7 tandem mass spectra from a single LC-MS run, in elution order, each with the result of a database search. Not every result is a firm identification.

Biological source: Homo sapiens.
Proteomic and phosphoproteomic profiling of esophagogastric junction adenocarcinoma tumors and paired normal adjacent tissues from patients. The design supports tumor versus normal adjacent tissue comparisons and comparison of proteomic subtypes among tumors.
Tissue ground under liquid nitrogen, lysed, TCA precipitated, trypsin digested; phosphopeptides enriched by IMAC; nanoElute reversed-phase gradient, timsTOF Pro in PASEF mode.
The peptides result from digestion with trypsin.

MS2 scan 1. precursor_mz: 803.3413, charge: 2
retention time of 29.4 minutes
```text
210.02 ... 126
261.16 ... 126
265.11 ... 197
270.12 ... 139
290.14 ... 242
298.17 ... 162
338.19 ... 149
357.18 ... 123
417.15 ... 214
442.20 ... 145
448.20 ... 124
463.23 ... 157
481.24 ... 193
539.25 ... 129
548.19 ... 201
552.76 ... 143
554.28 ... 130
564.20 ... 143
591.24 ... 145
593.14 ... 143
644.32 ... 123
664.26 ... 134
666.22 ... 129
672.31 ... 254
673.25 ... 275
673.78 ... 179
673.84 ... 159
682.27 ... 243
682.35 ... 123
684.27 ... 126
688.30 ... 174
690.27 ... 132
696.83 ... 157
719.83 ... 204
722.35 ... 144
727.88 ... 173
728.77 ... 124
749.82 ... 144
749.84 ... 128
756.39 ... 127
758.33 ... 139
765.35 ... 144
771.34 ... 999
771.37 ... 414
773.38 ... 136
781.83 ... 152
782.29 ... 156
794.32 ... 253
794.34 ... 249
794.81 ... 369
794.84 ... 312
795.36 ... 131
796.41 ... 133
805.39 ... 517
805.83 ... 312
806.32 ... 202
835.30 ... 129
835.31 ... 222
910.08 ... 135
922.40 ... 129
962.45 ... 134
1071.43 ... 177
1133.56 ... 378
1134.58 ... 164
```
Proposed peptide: SGVYQHVTGEMM(+15.99)GGH
Assignment confidence: weak, 55%
Competing matches: SGVYQHVTGEM(+15.99)MGGH (very weak, 5%)
Fragment assignments, taking the likeliest candidate:
```text
210.02 ... 126 = ?
261.16 ... 126 = ?
265.11 ... 197 = ?
270.12 ... 139 = y(3)
290.14 ... 242 = ?
298.17 ... 162 = ?
338.19 ... 149 = ?
357.18 ... 123 = ?
417.15 ... 214 = y(4)
442.20 ... 145 = ?
448.20 ... 124 = ?
463.23 ... 157 = ?
481.24 ... 193 = ?
539.25 ... 129 = ?
548.19 ... 201 = y(5)
552.76 ... 143 = ?
554.28 ... 130 = ?
564.20 ... 143 = ?
591.24 ... 145 = y(11)-H2O 2+
593.14 ... 143 = ?
644.32 ... 123 = a(6)
664.26 ... 134 = ?
666.22 ... 129 = ?
672.31 ... 254 = b(6)
673.25 ... 275 = y(12)-NH3 2+
673.78 ... 179 = ?
673.84 ... 159 = ?
682.27 ... 243 = ?
682.35 ... 123 = ?
684.27 ... 126 = ?
688.30 ... 174 = ?
690.27 ... 132 = ?
696.83 ... 157 = ?
719.83 ... 204 = ?
722.35 ... 144 = ?
727.88 ... 173 = ?
728.77 ... 124 = ?
749.82 ... 144 = ?
749.84 ... 128 = ?
756.39 ... 127 = ?
758.33 ... 139 = ?
765.35 ... 144 = ?
771.34 ... 999 = precursor-CH4SO 2+
771.37 ... 414 = b(7)
773.38 ... 136 = ?
781.83 ... 152 = ?
782.29 ... 156 = ?
794.32 ... 253 = ?
794.34 ... 249 = precursor-H2O 2+
794.81 ... 369 = ?
794.84 ... 312 = precursor-NH3 2+
795.36 ... 131 = ?
796.41 ... 133 = ?
805.39 ... 517 = ?
805.83 ... 312 = ?
806.32 ... 202 = ?
835.30 ... 129 = ?
835.31 ... 222 = y(8)
910.08 ... 135 = ?
922.40 ... 129 = ?
962.45 ... 134 = ?
1071.43 ... 177 = y(10)
1133.56 ... 378 = ?
1134.58 ... 164 = ?
```

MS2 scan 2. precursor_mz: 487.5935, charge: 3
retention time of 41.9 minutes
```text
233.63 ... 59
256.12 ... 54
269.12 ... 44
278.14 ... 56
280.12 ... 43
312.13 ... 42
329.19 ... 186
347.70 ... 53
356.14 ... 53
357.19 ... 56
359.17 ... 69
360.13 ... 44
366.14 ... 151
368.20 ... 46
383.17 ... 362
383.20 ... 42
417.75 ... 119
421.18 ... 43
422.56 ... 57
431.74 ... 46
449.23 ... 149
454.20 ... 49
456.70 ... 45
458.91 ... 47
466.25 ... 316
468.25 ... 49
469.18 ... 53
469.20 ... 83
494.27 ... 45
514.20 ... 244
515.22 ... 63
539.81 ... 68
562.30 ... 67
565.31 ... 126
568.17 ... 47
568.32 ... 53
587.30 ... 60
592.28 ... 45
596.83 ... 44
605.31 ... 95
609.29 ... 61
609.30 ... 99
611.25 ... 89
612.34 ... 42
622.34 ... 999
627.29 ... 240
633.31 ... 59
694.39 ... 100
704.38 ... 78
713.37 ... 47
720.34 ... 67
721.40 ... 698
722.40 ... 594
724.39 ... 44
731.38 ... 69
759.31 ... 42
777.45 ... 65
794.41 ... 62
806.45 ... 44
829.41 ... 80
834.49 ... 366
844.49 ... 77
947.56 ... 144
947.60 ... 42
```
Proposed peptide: (+26.02)-AGNNMLLVGVHGPR
Assignment confidence: strong, 85%
Mods: an acetaldehyde adduct on the N-terminus
Matched intensity: 61%
Species: Homo sapiens
Order not fixed by the main ion series: A1-N3, G12-R14
Fragment assignments:
```text
233.63 ... 59 = y(4) 2+
256.12 ... 54 = ?
269.12 ... 44 = b(3)
278.14 ... 56 = ?
280.12 ... 43 = ?
312.13 ... 42 = ?
329.19 ... 186 = y(3)
347.70 ... 53 = ?
356.14 ... 53 = ?
357.19 ... 56 = ?
359.17 ... 69 = ?
360.13 ... 44 = int(NNM)
366.14 ... 151 = b(4)-NH3
368.20 ... 46 = ?
383.17 ... 362 = b(4)
383.20 ... 42 = ?
417.75 ... 119 = y(8) 2+
421.18 ... 43 = ?
422.56 ... 57 = ?
431.74 ... 46 = ?
449.23 ... 149 = y(4)-NH3
454.20 ... 49 = ?
456.70 ... 45 = ?
458.91 ... 47 = ?
466.25 ... 316 = y(4)
468.25 ... 49 = ?
469.18 ... 53 = ?
469.20 ... 83 = ?
494.27 ... 45 = ?
514.20 ... 244 = b(5)
515.22 ... 63 = ?
539.81 ... 68 = y(10) 2+
562.30 ... 67 = ?
565.31 ... 126 = y(5)
568.17 ... 47 = ?
568.32 ... 53 = ?
587.30 ... 60 = ?
592.28 ... 45 = ?
596.83 ... 44 = y(11) 2+
605.31 ... 95 = y(6)-NH3
609.29 ... 61 = b(6)-H2O
609.30 ... 99 = ?
611.25 ... 89 = ?
612.34 ... 42 = ?
622.34 ... 999 = y(6)
627.29 ... 240 = b(6)
633.31 ... 59 = ?
694.39 ... 100 = ?
704.38 ... 78 = y(7)-NH3
713.37 ... 47 = ?
720.34 ... 67 = ?
721.40 ... 698 = y(7)
722.40 ... 594 = ?
724.39 ... 44 = ?
731.38 ... 69 = ?
759.31 ... 42 = ?
777.45 ... 65 = ?
794.41 ... 62 = ?
806.45 ... 44 = ?
829.41 ... 80 = ?
834.49 ... 366 = y(8)
844.49 ... 77 = ?
947.56 ... 144 = y(9)
947.60 ... 42 = ?
```

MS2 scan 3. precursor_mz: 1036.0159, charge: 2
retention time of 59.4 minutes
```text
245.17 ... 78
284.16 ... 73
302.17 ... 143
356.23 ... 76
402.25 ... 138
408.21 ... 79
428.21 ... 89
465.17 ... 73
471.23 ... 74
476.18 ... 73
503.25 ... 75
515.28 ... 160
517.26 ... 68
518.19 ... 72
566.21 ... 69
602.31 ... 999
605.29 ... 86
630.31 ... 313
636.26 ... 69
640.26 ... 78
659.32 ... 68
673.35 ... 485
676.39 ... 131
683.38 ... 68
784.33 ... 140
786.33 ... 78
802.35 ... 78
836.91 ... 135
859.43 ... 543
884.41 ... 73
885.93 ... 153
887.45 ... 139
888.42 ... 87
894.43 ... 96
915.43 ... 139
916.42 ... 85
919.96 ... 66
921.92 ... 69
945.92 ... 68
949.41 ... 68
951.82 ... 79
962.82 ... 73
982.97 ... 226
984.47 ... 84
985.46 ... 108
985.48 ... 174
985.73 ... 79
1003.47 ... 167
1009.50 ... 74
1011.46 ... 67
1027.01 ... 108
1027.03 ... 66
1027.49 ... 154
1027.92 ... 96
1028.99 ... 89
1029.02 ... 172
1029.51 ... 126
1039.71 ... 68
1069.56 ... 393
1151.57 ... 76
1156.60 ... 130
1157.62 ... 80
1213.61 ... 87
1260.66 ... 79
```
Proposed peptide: TTVVNDN(+0.98)GLSPIWAPTQEK
Assignment confidence: strong, 95%
Mods: deamidation on N7
Elemental formula: C91H143N23O32
Matched intensity: 50%
Species: Homo sapiens
Order not fixed by the main ion series: T1-V3, V4-N5, N7-G8, P11-I12, P15-K19
Fragment assignments:
```text
245.17 ... 78 = ?
284.16 ... 73 = b(3)-H2O
302.17 ... 143 = b(3)
356.23 ... 76 = ?
402.25 ... 138 = ?
408.21 ... 79 = ?
428.21 ... 89 = int(VVND)
465.17 ... 73 = ?
471.23 ... 74 = ?
476.18 ... 73 = ?
503.25 ... 75 = ?
515.28 ... 160 = b(5)
517.26 ... 68 = ?
518.19 ... 72 = ?
566.21 ... 69 = ?
602.31 ... 999 = y(5)
605.29 ... 86 = ?
630.31 ... 313 = b(6)
636.26 ... 69 = ?
640.26 ... 78 = ?
659.32 ... 68 = ?
673.35 ... 485 = y(6)
676.39 ... 131 = ?
683.38 ... 68 = ?
784.33 ... 140 = b(8)-H2O
786.33 ... 78 = ?
802.35 ... 78 = b(8)
836.91 ... 135 = ?
859.43 ... 543 = y(7)
884.41 ... 73 = ?
885.93 ... 153 = ?
887.45 ... 139 = a(9)
888.42 ... 87 = ?
894.43 ... 96 = ?
915.43 ... 139 = b(9)
916.42 ... 85 = ?
919.96 ... 66 = ?
921.92 ... 69 = ?
945.92 ... 68 = ?
949.41 ... 68 = ?
951.82 ... 79 = ?
962.82 ... 73 = ?
982.97 ... 226 = ?
984.47 ... 84 = b(10)-H2O
985.46 ... 108 = b(10)-NH3
985.48 ... 174 = ?
985.73 ... 79 = ?
1003.47 ... 167 = ?
1009.50 ... 74 = ?
1011.46 ... 67 = ?
1027.01 ... 108 = precursor-H2O 2+
1027.03 ... 66 = ?
1027.49 ... 154 = precursor-NH3 2+
1027.92 ... 96 = ?
1028.99 ... 89 = ?
1029.02 ... 172 = ?
1029.51 ... 126 = ?
1039.71 ... 68 = ?
1069.56 ... 393 = y(9)
1151.57 ... 76 = ?
1156.60 ... 130 = y(10)
1157.62 ... 80 = ?
1213.61 ... 87 = ?
1260.66 ... 79 = ?
```

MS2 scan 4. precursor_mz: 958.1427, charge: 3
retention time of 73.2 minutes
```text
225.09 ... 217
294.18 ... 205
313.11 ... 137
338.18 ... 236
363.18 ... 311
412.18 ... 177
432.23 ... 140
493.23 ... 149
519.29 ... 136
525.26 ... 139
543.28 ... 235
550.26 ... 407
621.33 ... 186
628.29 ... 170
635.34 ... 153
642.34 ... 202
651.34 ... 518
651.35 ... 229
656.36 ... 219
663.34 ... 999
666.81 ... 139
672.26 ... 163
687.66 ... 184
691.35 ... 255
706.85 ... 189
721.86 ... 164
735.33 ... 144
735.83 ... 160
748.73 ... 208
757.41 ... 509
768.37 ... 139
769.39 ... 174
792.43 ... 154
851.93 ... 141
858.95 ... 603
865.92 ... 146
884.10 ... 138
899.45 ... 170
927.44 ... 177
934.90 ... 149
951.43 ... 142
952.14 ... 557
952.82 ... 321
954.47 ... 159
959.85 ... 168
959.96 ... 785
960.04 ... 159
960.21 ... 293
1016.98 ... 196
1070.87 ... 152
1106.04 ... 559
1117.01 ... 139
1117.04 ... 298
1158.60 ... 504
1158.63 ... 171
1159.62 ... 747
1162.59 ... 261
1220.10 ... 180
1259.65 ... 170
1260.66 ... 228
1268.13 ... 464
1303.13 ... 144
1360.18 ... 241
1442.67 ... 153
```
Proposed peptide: HSLPDLPYDYGALEPHINAQIMQLH
Assignment confidence: moderate, 80%
Fragment assignments:
```text
225.09 ... 217 = b(2)
294.18 ... 205 = ?
313.11 ... 137 = ?
338.18 ... 236 = b(3)
363.18 ... 311 = ?
412.18 ... 177 = ?
432.23 ... 140 = ?
493.23 ... 149 = ?
519.29 ... 136 = ?
525.26 ... 139 = ?
543.28 ... 235 = ?
550.26 ... 407 = b(5)
621.33 ... 186 = ?
628.29 ... 170 = ?
635.34 ... 153 = a(6)
642.34 ... 202 = ?
651.34 ... 518 = y(11) 2+
651.35 ... 229 = ?
656.36 ... 219 = ?
663.34 ... 999 = b(6)
666.81 ... 139 = ?
672.26 ... 163 = ?
687.66 ... 184 = ?
691.35 ... 255 = ?
706.85 ... 189 = y(12)-H2O 2+
721.86 ... 164 = ?
735.33 ... 144 = ?
735.83 ... 160 = ?
748.73 ... 208 = ?
757.41 ... 509 = ?
768.37 ... 139 = ?
769.39 ... 174 = y(6)
792.43 ... 154 = ?
851.93 ... 141 = ?
858.95 ... 603 = ?
865.92 ... 146 = ?
884.10 ... 138 = ?
899.45 ... 170 = ?
927.44 ... 177 = ?
934.90 ... 149 = ?
951.43 ... 142 = ?
952.14 ... 557 = precursor-H2O 3+
952.82 ... 321 = ?
954.47 ... 159 = y(8)
959.85 ... 168 = ?
959.96 ... 785 = b(17) 2+
960.04 ... 159 = ?
960.21 ... 293 = ?
1016.98 ... 196 = b(18) 2+
1070.87 ... 152 = ?
1106.04 ... 559 = ?
1117.01 ... 139 = ?
1117.04 ... 298 = ?
1158.60 ... 504 = ?
1158.63 ... 171 = ?
1159.62 ... 747 = ?
1162.59 ... 261 = ?
1220.10 ... 180 = ?
1259.65 ... 170 = ?
1260.66 ... 228 = ?
1268.13 ... 464 = y(22) 2+
1303.13 ... 144 = ?
1360.18 ... 241 = ?
1442.67 ... 153 = b(13)
```

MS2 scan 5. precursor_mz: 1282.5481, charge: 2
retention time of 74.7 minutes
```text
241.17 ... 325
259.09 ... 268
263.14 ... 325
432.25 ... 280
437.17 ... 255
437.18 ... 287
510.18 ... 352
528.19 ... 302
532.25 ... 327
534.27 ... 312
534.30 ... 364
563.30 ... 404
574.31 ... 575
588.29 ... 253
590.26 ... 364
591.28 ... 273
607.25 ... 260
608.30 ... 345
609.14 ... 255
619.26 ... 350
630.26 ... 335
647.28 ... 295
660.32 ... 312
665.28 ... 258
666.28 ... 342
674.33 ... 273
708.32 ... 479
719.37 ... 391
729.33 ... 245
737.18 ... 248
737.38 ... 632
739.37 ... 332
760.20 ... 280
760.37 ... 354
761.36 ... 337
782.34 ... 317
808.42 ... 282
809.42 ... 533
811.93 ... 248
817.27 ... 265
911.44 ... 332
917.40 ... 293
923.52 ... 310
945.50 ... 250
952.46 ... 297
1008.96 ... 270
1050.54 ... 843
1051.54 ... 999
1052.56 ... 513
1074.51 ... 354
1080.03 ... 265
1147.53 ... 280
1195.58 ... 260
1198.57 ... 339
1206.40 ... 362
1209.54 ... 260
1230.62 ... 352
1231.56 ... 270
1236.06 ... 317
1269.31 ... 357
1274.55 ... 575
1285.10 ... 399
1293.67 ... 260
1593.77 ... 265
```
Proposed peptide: EEFASTC(+47.98)PDDEEIELAYEQVAK
Assignment confidence: very weak, 35%
Fragment assignments:
```text
241.17 ... 325 = ?
259.09 ... 268 = b(2)
263.14 ... 325 = ?
432.25 ... 280 = ?
437.17 ... 255 = ?
437.18 ... 287 = ?
510.18 ... 352 = ?
528.19 ... 302 = ?
532.25 ... 327 = ?
534.27 ... 312 = ?
534.30 ... 364 = ?
563.30 ... 404 = ?
574.31 ... 575 = y(5)
588.29 ... 253 = ?
590.26 ... 364 = ?
591.28 ... 273 = ?
607.25 ... 260 = ?
608.30 ... 345 = ?
609.14 ... 255 = ?
619.26 ... 350 = ?
630.26 ... 335 = ?
647.28 ... 295 = ?
660.32 ... 312 = ?
665.28 ... 258 = b(6)
666.28 ... 342 = ?
674.33 ... 273 = ?
708.32 ... 479 = ?
719.37 ... 391 = y(6)-H2O
729.33 ... 245 = ?
737.18 ... 248 = ?
737.38 ... 632 = y(6)
739.37 ... 332 = ?
760.20 ... 280 = ?
760.37 ... 354 = ?
761.36 ... 337 = ?
782.34 ... 317 = ?
808.42 ... 282 = y(7)
809.42 ... 533 = ?
811.93 ... 248 = ?
817.27 ... 265 = ?
911.44 ... 332 = ?
917.40 ... 293 = ?
923.52 ... 310 = ?
945.50 ... 250 = ?
952.46 ... 297 = ?
1008.96 ... 270 = ?
1050.54 ... 843 = y(9)
1051.54 ... 999 = y(9) isotope
1052.56 ... 513 = ?
1074.51 ... 354 = ?
1080.03 ... 265 = ?
1147.53 ... 280 = ?
1195.58 ... 260 = ?
1198.57 ... 339 = ?
1206.40 ... 362 = ?
1209.54 ... 260 = ?
1230.62 ... 352 = ?
1231.56 ... 270 = ?
1236.06 ... 317 = ?
1269.31 ... 357 = ?
1274.55 ... 575 = ?
1285.10 ... 399 = ?
1293.67 ... 260 = ?
1593.77 ... 265 = ?
```

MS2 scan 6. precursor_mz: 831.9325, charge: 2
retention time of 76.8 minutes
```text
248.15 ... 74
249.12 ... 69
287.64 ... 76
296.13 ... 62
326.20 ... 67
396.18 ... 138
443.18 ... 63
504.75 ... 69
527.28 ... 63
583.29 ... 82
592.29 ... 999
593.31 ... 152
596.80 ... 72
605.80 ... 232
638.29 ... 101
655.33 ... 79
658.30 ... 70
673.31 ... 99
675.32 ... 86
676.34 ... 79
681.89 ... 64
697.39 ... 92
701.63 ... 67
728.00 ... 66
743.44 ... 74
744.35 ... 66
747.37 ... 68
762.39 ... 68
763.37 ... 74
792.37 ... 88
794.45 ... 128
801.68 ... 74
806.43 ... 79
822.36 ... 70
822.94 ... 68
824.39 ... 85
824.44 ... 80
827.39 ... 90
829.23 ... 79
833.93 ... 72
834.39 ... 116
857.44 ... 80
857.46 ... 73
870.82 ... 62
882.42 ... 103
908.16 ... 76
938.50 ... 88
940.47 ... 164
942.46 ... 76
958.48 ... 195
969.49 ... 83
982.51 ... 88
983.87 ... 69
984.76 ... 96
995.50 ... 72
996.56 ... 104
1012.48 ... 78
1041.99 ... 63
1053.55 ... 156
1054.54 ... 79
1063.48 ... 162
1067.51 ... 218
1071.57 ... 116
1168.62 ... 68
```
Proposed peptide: LATQSNEITIPVTFE
Assignment confidence: strong, 90%
Mods: none
Elemental formula: C74H119N17O26
Matched intensity: 32%
Species: Homo sapiens
Order not fixed by the main ion series: L1-E7, T13-E15
Fragment assignments:
```text
248.15 ... 74 = ?
249.12 ... 69 = ?
287.64 ... 76 = ?
296.13 ... 62 = ?
326.20 ... 67 = ?
396.18 ... 138 = y(3)
443.18 ... 63 = ?
504.75 ... 69 = ?
527.28 ... 63 = ?
583.29 ... 82 = ?
592.29 ... 999 = y(5)
593.31 ... 152 = ?
596.80 ... 72 = ?
605.80 ... 232 = ?
638.29 ... 101 = ?
655.33 ... 79 = ?
658.30 ... 70 = ?
673.31 ... 99 = ?
675.32 ... 86 = ?
676.34 ... 79 = ?
681.89 ... 64 = ?
697.39 ... 92 = ?
701.63 ... 67 = ?
728.00 ... 66 = ?
743.44 ... 74 = ?
744.35 ... 66 = b(7)
747.37 ... 68 = ?
762.39 ... 68 = ?
763.37 ... 74 = ?
792.37 ... 88 = ?
794.45 ... 128 = ?
801.68 ... 74 = ?
806.43 ... 79 = y(7)
822.36 ... 70 = ?
822.94 ... 68 = ?
824.39 ... 85 = ?
824.44 ... 80 = ?
827.39 ... 90 = ?
829.23 ... 79 = ?
833.93 ... 72 = ?
834.39 ... 116 = ?
857.44 ... 80 = b(8)
857.46 ... 73 = ?
870.82 ... 62 = ?
882.42 ... 103 = ?
908.16 ... 76 = ?
938.50 ... 88 = ?
940.47 ... 164 = b(9)-H2O
942.46 ... 76 = ?
958.48 ... 195 = b(9)
969.49 ... 83 = ?
982.51 ... 88 = ?
983.87 ... 69 = ?
984.76 ... 96 = ?
995.50 ... 72 = ?
996.56 ... 104 = ?
1012.48 ... 78 = ?
1041.99 ... 63 = ?
1053.55 ... 156 = b(10)-H2O
1054.54 ... 79 = b(10)-NH3
1063.48 ... 162 = ?
1067.51 ... 218 = ?
1071.57 ... 116 = b(10)
1168.62 ... 68 = b(11)
```

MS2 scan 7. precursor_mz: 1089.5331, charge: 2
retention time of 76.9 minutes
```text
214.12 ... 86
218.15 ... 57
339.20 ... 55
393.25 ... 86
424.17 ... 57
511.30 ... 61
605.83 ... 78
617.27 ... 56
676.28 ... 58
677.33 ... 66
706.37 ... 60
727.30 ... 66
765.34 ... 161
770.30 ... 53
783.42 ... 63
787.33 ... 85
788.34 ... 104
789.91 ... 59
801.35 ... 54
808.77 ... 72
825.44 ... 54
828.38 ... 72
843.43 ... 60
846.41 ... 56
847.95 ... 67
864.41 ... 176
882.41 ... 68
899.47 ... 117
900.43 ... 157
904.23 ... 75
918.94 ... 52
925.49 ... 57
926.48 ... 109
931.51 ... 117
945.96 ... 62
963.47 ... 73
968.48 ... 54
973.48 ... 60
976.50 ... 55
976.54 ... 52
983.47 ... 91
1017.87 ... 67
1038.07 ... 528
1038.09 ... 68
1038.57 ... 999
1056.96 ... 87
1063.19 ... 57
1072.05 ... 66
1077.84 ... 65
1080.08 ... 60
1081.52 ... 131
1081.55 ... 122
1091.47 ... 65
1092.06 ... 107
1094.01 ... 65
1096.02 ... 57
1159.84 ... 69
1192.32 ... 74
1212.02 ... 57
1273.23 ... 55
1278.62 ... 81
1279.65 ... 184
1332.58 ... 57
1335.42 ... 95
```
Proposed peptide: VNAAMN(+0.98)GQLPFAVVGSMDEVK
Assignment confidence: moderate, 80%
Fragment assignments:
```text
214.12 ... 86 = b(2)
218.15 ... 57 = ?
339.20 ... 55 = ?
393.25 ... 86 = ?
424.17 ... 57 = ?
511.30 ... 61 = ?
605.83 ... 78 = ?
617.27 ... 56 = ?
676.28 ... 58 = ?
677.33 ... 66 = ?
706.37 ... 60 = ?
727.30 ... 66 = ?
765.34 ... 161 = y(7)
770.30 ... 53 = b(8)-NH3
783.42 ... 63 = ?
787.33 ... 85 = b(8)
788.34 ... 104 = ?
789.91 ... 59 = ?
801.35 ... 54 = ?
808.77 ... 72 = ?
825.44 ... 54 = ?
828.38 ... 72 = ?
843.43 ... 60 = ?
846.41 ... 56 = y(16) 2+
847.95 ... 67 = ?
864.41 ... 176 = y(8)
882.41 ... 68 = b(9)-H2O
899.47 ... 117 = ?
900.43 ... 157 = b(9)
904.23 ... 75 = ?
918.94 ... 52 = ?
925.49 ... 57 = ?
926.48 ... 109 = ?
931.51 ... 117 = ?
945.96 ... 62 = ?
963.47 ... 73 = y(9)
968.48 ... 54 = ?
973.48 ... 60 = ?
976.50 ... 55 = ?
976.54 ... 52 = ?
983.47 ... 91 = ?
1017.87 ... 67 = ?
1038.07 ... 528 = ?
1038.09 ... 68 = ?
1038.57 ... 999 = ?
1056.96 ... 87 = ?
1063.19 ... 57 = ?
1072.05 ... 66 = ?
1077.84 ... 65 = ?
1080.08 ... 60 = ?
1081.52 ... 131 = ?
1081.55 ... 122 = ?
1091.47 ... 65 = ?
1092.06 ... 107 = ?
1094.01 ... 65 = ?
1096.02 ... 57 = ?
1159.84 ... 69 = ?
1192.32 ... 74 = ?
1212.02 ... 57 = ?
1273.23 ... 55 = ?
1278.62 ... 81 = y(12)
1279.65 ... 184 = ?
1332.58 ... 57 = ?
1335.42 ... 95 = ?
```